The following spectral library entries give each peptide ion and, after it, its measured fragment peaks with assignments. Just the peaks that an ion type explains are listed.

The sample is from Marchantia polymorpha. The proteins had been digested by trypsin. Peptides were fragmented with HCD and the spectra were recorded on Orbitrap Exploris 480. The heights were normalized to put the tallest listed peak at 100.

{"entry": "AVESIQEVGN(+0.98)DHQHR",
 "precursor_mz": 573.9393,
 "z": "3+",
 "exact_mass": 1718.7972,
 "mass": [1220.536,1203.514,1092.480,1074.470,963.438,864.369,846.356,807.347,775.352,766.345,710.830,692.321,667.316,610.772,602.261,601.767,577.294,546.743,537.738,482.222,458.224,432.688,404.179,387.187,371.192,369.176,357.177,346.664,339.165,329.182,312.178,300.155,289.151,258.108,242.149,240.097,230.113,229.118,217.082,201.123,199.071,189.086,175.119,173.128,171.113,143.118],
 "rel": [6,5,18,4,27,52,4,12,8,5,5,23,4,7,25,13,26,7,6,10,7,13,5,4,3,7,4,8,3,9,9,4,5,15,8,4,5,4,9,11,8,3,16,12,45,100],
 "ann": ["y10","y10-NH3","y9","y9-H2O","y8","y7","y7-H2O","y6","y13(2+)","y13-H2O(2+)","y12(2+)","y5","y11(2+)","y10(2+)","y10-NH3(2+)","y10-H2O(2+)","y4","y9(2+)","y9-H2O(2+)","y8(2+)","int(ESIQ)","y7(2+)","y6(2+)","b4","int(IQE)","b4-H2O","int(QEV)","y5(2+)","int(QEV-H2O)","int(SIQ)","y2","b3","y4(2+)","int(QE)","int(IQ)","int(QE-H2O)","int(QE-CO)","int(VE)","int(ES)","int(SI)","int(ES-H2O)","int(ES-CO)","y1","int(SI-CO)","b2","a2"]}
P(correct): 0.99

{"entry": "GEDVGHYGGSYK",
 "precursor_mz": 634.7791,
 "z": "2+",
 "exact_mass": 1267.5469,
 "mass": [1122.443,1104.435,1094.452,1082.487,967.461,959.382,941.373,931.387,872.348,868.393,850.381,815.335,811.371,793.359,758.309,740.299,730.314,674.313,625.775,597.264,595.245,567.251,541.748,511.250,484.233,454.229,434.700,415.172,409.182,406.189,397.209,365.145,358.150,310.175,302.098,301.129,294.155,284.087,245.076,227.066,195.087,187.071,167.092,159.076,147.112,136.075,130.086,129.102],
 "rel": [5,5,5,25,17,16,13,4,6,100,10,4,33,6,15,7,9,73,6,5,20,21,13,46,20,10,26,4,7,24,5,5,9,18,96,6,5,10,7,5,17,55,7,46,42,42,34,42],
 "ann": ["b11","b11-H2O","a11","y10","y9","b10","b10-H2O","a10","b9","y8","y8-H2O","b8","y7","y7-H2O","b7","b7-H2O","a7","y6","prec-H2O(2+)","y11-H2O(2+)","b6","a6","y10(2+)","y5","y9(2+)","y4","y8(2+)","int(GHYG)","int(DVGH)","y7(2+)","y3","int(YGGS)","int(GHY)","y2","b3","int(HY)","int(VGH)","b3-H2O","int(ED)","int(ED-H2O)","int(GH)","b2","int(GH-CO)","a2","y1","immonium Y","y1-NH3","y1-H2O"]}
P(correct): 0.99

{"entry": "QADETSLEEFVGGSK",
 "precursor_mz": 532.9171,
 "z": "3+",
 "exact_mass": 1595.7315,
 "mass": [965.490,852.408,834.399,745.337,727.326,723.366,705.356,632.253,614.240,594.324,545.220,528.195,527.209,447.255,444.171,427.146,426.162,406.160,388.149,348.187,346.125,330.178,328.114,315.130,298.103,297.119,291.166,277.119,259.092,249.123,245.077,243.134,241.081,234.144,231.098,216.134,215.139,213.087,202.082,200.103,183.076,172.108,147.113,130.086,129.102,120.081],
 "rel": [5,49,21,6,6,48,15,13,28,45,5,5,8,48,6,5,7,4,7,100,5,7,6,7,10,5,17,4,11,4,13,10,9,14,5,5,7,5,4,5,4,6,12,5,14,58],
 "ann": ["y9","y8","y8-H2O","b7","b7-H2O","y7","y7-H2O","b6","b6-H2O","y6","b5","b5-NH3","b5-H2O","y5","b4","b4-NH3","b4-H2O","int(EEF)","int(EEF-H2O)","y4","int(DET)","y4-H2O","int(DET-H2O)","b3","b3-NH3","b3-H2O","y3","int(EF)","int(EE)","int(EF-CO)","int(DE)","int(LE)","int(EE-H2O)","y2","int(ET)","y2-H2O","int(LE-CO)","int(ET-H2O)","int(GGS)","b2","b2-NH3","a2","y1","y1-NH3","y1-H2O","immonium F"]}
P(correct): 0.99

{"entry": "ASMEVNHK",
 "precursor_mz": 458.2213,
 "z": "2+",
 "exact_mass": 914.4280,
 "mass": [844.396,757.364,626.323,609.297,608.311,497.281,480.255,480.217,422.702,398.213,381.187,379.185,351.177,348.120,284.171,272.106,266.160,159.076,147.112,131.081,130.086,129.102],
 "rel": [22,64,100,9,34,52,15,12,24,28,13,26,13,10,38,13,24,43,62,64,45,84],
 "ann": ["y7","y6","y5","y5-NH3","y5-H2O","y4","y4-NH3","int(EVNH)","y7(2+)","y3","y3-NH3","y6(2+)","int(VNH)","int(SME)","y2","b3-H2O","y2-H2O","b2","y1","a2","y1-NH3","y1-H2O"]}
P(correct): 0.99